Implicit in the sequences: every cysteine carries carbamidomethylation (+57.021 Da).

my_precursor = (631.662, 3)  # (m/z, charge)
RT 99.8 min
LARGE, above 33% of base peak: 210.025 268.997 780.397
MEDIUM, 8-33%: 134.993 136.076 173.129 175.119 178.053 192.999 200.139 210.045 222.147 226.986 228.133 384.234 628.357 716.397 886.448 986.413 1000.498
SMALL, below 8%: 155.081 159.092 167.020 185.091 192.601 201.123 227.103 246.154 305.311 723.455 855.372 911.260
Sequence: NLRPGYGQNLPEFIM(+15.99)K, 90%
Mods: oxidation on M15 | Formula: C85H133N23O24S | Intensity explained: 28% | Bond coverage: 5 of 15 | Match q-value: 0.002 | Measured neutral mass: 1891.964 Da | Stretches of unproven order: N1-L2, P4-Q8, P11-K16
What each peak is:
* 780.397 = y(6)
* 384.234 = b(3)
* 716.397 = y(6)-CH4SO
* 200.139 = a(2)
* 1000.498 = b(9)
* 886.448 = b(8)
* 136.076 = imm. Y
* 228.133 = b(2)

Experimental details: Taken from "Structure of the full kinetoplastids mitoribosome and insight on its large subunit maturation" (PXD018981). The study covers Leishmania tarentolae and Trypanosoma cruzi cruzi. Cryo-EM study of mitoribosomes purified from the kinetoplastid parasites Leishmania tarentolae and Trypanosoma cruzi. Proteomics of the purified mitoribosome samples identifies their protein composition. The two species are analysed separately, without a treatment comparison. Peptides were produced with trypsin as the protease. Tandem mass spectra were obtained on Q Exactive.